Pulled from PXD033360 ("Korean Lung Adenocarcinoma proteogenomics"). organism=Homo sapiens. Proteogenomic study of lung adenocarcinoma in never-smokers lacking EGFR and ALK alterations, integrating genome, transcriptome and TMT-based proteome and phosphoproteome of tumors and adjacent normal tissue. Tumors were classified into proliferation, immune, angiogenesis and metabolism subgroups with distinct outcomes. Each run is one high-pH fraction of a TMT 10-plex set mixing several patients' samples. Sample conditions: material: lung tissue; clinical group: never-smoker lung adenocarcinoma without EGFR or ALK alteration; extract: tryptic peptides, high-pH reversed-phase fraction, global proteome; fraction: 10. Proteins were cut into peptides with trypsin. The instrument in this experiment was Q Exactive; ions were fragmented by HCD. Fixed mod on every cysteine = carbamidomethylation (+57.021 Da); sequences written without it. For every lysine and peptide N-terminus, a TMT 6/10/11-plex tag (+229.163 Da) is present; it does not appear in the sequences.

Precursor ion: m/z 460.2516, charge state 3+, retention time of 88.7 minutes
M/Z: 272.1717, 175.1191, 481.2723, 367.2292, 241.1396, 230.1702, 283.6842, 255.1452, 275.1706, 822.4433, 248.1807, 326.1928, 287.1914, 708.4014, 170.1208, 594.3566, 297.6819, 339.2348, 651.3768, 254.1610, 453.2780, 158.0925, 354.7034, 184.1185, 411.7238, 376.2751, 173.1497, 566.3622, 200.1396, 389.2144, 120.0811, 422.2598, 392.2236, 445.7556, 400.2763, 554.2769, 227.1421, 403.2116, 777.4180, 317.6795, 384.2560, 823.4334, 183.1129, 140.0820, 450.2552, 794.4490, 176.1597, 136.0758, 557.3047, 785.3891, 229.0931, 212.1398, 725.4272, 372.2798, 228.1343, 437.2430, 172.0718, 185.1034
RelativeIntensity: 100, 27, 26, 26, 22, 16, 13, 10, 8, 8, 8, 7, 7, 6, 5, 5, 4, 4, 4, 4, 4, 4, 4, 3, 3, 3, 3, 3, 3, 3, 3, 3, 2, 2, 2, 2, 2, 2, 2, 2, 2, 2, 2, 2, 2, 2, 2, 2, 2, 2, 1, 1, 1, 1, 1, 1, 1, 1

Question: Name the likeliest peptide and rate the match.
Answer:
  HNLGGNLGDPR (0.99)

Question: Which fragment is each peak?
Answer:
158.0925  y1-NH3
172.0718  int. GN
175.1191  y1
184.1185  b1²⁺
200.1396  int. NL-CO
228.1343  int. NL
229.0931  int. GGN
230.1702  intact tag
241.1396  b2²⁺
254.1610  y2-H2O
255.1452  y2-NH3
272.1717  y2
297.6819  b3²⁺
317.6795  b4-NH3²⁺
326.1928  b4²⁺
339.2348  a1
354.7034  b5²⁺
367.2292  b1
403.2116  b6-NH3²⁺
411.7238  b6²⁺
453.2780  a2
481.2723  b2
557.3047  y5
566.3622  a3
594.3566  b3
651.3768  b4
708.4014  b5
785.3891  y8
794.4490  a6
822.4433  b6

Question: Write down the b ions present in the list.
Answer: b1, b2, b3, b4, b5 and b6.

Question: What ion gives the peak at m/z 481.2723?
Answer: At m/z 481.2723: b2, corresponding to the first 2 residues (HN), charge 1+.

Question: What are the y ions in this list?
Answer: y1, y2, y5 and y8.